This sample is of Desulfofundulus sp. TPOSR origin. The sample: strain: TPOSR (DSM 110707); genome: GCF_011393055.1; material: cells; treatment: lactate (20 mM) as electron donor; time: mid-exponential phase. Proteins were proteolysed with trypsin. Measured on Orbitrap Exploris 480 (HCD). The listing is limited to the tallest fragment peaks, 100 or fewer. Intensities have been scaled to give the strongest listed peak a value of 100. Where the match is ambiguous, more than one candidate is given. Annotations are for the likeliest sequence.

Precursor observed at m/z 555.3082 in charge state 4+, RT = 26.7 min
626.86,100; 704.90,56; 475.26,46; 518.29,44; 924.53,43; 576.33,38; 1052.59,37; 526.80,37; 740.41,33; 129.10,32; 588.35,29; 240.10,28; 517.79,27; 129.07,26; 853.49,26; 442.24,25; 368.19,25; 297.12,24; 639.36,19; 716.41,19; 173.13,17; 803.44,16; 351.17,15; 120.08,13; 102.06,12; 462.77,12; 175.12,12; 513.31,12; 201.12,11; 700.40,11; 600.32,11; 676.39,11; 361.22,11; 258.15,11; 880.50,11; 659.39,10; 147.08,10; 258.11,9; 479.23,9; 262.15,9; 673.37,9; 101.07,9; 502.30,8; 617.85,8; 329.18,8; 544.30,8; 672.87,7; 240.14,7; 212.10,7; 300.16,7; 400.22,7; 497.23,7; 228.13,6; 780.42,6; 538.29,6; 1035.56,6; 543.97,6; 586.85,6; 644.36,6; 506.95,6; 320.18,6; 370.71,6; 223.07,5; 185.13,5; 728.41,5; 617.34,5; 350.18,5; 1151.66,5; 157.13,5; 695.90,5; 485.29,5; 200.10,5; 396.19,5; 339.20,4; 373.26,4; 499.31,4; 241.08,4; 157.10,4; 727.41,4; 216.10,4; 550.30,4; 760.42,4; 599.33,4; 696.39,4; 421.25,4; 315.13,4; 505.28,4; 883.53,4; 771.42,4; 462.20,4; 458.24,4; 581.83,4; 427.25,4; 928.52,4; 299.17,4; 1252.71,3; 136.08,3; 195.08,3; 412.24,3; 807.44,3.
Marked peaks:
m/z 175.12: y1
m/z 262.15: y2
m/z 361.22: y3
m/z 475.26: y4
m/z 588.35: y5
m/z 659.39: y6
m/z 716.41: y7
m/z 803.44: y8
m/z 485.29: b5
m/z 600.32: b6
m/z 728.41: b7
m/z 421.25: b8^2
m/z 513.31: b10^2
m/z 586.85: b11^2
m/z 644.36: b12^2
m/z 672.87: b13^2
m/z 780.42: b16^2
m/z 458.24: y4-17
m/z 412.24: b8-18^2
m/z 771.42: b16-18^2
m/z 120.08: F immonium
m/z 673.37: b13^2+i
Best hit: RVAGTDKILAFDGASGALNVSR
Confidence: 99%
Share of listed intensity explained: 19%
Bonds covered: 16 of 21
Source protein: LarA-like N-terminal domain-containing protein (SAMN02745219_01411, A0A1M6F9H2)
Location: 420-441
Order taken from the database: R1-T5, L9-A10
Another precursor seems to contribute: EQGVTVQALTHEVVR (3+), giving b2 258.11, b3 315.13, y3 373.26, y4 502.30, y5 639.36, y6 740.41, y7 853.49, y8 924.53, y9 1052.59, y10 1151.66, y11 1252.71